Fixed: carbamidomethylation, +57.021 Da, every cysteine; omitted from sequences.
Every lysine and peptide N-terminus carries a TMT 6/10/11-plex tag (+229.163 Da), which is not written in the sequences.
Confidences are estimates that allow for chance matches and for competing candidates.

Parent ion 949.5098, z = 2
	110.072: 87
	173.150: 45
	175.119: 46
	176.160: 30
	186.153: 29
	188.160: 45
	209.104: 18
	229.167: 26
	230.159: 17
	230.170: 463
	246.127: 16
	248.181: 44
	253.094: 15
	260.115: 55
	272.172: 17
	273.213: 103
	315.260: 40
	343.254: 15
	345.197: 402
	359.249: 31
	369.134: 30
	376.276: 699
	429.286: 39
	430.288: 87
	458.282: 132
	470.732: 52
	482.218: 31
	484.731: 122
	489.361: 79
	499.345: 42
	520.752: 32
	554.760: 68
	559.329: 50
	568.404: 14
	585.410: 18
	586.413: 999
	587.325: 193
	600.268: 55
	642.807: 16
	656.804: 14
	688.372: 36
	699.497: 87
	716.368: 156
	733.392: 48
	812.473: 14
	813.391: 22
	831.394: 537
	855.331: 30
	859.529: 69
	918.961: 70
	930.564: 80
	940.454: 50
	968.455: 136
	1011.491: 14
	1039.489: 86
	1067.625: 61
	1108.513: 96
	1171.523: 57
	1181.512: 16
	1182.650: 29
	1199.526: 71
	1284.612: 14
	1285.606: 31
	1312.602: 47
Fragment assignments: 376.276 -> y1 +K, 489.361 -> y2 +I, 586.413 -> y3 +P, 699.497 -> y4 +I, 859.529 -> y5 +C, 930.564 -> y6 +A, 1067.625 -> y7 +H, 1182.650 -> y8 +D, 345.197 -> b1 +D, 458.282 -> b2 +L, 587.325 -> b3 +E, 716.368 -> b4 +E, 831.394 -> b5 +D, 968.455 -> b6 +H, 484.731 -> b6²⁺, 1039.489 -> b7 +A, 1199.526 -> b8 +C, 600.268 -> b8²⁺, 1312.602 -> b9 +I, 656.804 -> b9²⁺, 359.249 -> y1-NH3, 568.404 -> y3-H2O, 813.391 -> b5-H2O, 1181.512 -> b8-H2O, 430.288 -> a2, 559.329 -> a3, 688.372 -> a4, 940.454 -> a6, 1011.491 -> a7, 1171.523 -> a8, 1284.612 -> a9, 209.104 -> internal-HA, 253.094 -> internal-DH, 369.134 -> internal-HAC, 482.218 -> internal-HACI, 110.072 -> immonium H, 230.170 -> cleaved tag
Candidates, best first:
* DLEEDHACIPIK | high
Theoretical neutral mass: 1897.0021 Da | Mass error: +1.6 ppm | Share of listed intensity explained: 82% | Backbone bonds with an ion: 11 of 11 | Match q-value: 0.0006 | From protein: Elongation factor 2 (Eef2, P58252) | Species: Mus musculus | Precursor neutral mass: 1897.005 Da | Residues the ladder does not order: none

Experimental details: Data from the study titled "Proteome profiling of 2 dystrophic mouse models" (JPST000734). Species of origin: Mus musculus. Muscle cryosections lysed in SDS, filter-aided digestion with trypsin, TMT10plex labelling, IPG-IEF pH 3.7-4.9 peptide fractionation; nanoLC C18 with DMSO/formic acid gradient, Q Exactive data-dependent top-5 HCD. Experimental condition: strain: C57BL/6 background; material: tibialis anterior muscle; health: mixed: healthy and Duchenne muscular dystrophy models; time: 80 weeks of age; multiplexed genotypes: wild type, mdx, mdx52 (3 mice each); fraction: IEF fraction 34. Protease used: trypsin. Instrument = Q Exactive; fragmentation = HCD.